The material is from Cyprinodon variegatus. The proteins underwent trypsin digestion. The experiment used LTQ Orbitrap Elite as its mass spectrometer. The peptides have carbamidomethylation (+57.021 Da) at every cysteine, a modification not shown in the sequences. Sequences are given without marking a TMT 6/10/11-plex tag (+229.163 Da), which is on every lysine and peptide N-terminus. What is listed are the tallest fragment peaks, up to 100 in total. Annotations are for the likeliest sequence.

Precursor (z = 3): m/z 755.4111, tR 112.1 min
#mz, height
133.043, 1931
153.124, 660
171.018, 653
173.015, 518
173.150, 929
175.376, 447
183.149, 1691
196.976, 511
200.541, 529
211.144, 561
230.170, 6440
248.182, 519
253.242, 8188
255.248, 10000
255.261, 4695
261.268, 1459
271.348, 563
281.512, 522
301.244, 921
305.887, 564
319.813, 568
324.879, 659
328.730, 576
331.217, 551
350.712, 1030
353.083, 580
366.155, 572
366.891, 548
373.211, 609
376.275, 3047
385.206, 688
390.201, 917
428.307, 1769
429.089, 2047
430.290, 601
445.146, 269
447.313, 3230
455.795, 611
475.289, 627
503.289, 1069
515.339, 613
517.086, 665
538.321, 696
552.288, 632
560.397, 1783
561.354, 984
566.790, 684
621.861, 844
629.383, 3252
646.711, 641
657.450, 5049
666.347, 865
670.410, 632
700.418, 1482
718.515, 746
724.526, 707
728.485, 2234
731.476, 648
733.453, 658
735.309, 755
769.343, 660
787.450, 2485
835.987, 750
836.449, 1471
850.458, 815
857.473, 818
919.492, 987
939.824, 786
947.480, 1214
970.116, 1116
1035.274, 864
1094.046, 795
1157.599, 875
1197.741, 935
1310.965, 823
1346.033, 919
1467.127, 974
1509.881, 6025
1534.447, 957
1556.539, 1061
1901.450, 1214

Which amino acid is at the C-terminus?
Lysine, i.e. K.

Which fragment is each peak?
376.275	y1
447.313	y2
560.397	y3
657.450	y4
728.485	y5
428.307	b2
515.339	b3
629.383	b4
700.418	b5
787.450	b6
947.480	b7
430.290	y2-17
301.244	a1
919.492	a7
133.043	immonium C(cam)
230.170	intact tag

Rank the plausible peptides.
1. VVSNASCTTNCLAPLAK [99%]

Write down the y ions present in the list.
y1, y2, y3, y4 and y5.

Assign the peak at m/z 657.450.
The annotation at m/z 657.450 is y4, which stands for the last 4 residues (PLAK), charge 1+.